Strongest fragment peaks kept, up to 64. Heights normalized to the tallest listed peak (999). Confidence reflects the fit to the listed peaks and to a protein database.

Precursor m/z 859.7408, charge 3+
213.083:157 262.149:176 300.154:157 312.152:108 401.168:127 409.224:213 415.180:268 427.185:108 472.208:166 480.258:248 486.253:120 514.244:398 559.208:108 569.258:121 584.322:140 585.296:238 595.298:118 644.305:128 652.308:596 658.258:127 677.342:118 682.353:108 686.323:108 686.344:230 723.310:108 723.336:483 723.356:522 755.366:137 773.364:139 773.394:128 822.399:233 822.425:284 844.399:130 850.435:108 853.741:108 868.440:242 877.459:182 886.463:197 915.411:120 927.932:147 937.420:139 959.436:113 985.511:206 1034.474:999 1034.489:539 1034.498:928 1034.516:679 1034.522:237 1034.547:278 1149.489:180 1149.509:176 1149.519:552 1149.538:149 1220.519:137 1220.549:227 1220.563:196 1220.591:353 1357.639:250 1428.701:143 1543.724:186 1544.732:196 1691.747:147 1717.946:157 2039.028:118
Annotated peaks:
* 262.149 = y2
* 300.154 = b3
* 312.152 = internal PDV
* 401.168 = internal VDDA
* 409.224 = y3
* 415.180 = b4
* 480.258 = y4
* 486.253 = a5
* 514.244 = b5
* 585.296 = b6
* 652.308 = y6
* 686.344 = b7
* 723.336 = y7
* 755.366 = b8-H2O
* 773.364 = b8
* 822.399 = y8
* 853.741 = p-H2O+++
* 868.440 = b9-H2O
* 886.463 = b9
* 937.420 = y9
* 985.511 = b10
* 1034.489 = y10
* 1149.519 = y11
* 1220.549 = y12
* 1357.639 = b14
* 1428.701 = b15
* 1543.724 = b16
* 1544.732 = b16 M+1
* 1691.747 = y17
First choice: DAIDVATSLVDDAAADPDVAGDAFSR (0.90)
Molecular formula: C108H169N29O44
Backbone bonds with an ion: 18 of 25
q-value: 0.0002
Order not shown by the fragments: D1-I3, D11-A14, G21-D22, S25-R26

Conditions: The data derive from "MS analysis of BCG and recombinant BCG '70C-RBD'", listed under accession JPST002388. Recorded for this sample: organism: Mycobacterium bovis BCG; medium: Sauton medium; extract: SDS-PAGE gel band, in-gel trypsin digest. The digesting enzyme was trypsin. Measurements were performed with TripleTOF 5600 as the instrument.